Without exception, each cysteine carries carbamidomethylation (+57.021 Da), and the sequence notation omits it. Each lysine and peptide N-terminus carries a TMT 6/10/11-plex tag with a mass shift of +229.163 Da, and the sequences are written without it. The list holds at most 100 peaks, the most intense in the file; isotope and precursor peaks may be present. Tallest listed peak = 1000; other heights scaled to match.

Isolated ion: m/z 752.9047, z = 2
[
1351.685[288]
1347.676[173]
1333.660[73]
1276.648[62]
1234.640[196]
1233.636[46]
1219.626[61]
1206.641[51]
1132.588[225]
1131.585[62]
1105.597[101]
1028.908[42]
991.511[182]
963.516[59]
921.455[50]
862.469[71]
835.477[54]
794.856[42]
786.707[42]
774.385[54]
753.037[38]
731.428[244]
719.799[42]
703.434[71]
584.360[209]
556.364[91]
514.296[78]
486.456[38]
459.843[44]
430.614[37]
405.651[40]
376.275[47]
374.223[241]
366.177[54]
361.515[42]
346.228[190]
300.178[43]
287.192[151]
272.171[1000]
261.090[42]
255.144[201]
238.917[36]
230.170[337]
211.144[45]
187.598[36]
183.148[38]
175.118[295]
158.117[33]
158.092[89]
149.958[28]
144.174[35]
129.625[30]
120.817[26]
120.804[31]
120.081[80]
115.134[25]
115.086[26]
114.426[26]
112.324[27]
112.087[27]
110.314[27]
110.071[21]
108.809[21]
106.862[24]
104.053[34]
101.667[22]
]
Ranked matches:
#1 GSPLFMEIEPR 99%
Mods: only the fixed ones
Theoretical neutral mass: 1503.7958 Da
Bond coverage: 8 of 10
Neutral mass: 1503.795 Da
Termini: one end was not made by the enzyme
Order not shown by the fragments: P3-L4, I8-E9
Explained peaks: 272.17 is y2 | 230.17 is whole tag | 175.12 is y1 | 731.43 is b5 | 374.22 is b2 | 584.36 is b4 | 255.14 is y2-NH3 | 346.23 is a2 | 991.51 is b7 | 287.19 is b1 | 556.36 is a4 | 158.09 is y1-NH3 | 120.08 is imm F | 514.30 is y4 | 703.43 is a5 | 862.47 is b6 | 1131.59 is y9 | 963.52 is a7 | 774.39 is y6 | 921.46 is y7 | 1233.64 is b9 | 211.14 is int. PL | 261.09 is int. ME | 183.15 is int. PL-CO | 104.05 is imm M | 112.09 is imm R-NH3

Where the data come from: The proteins had been digested by trypsin. The experiment used Orbitrap Fusion Lumos as its mass spectrometer.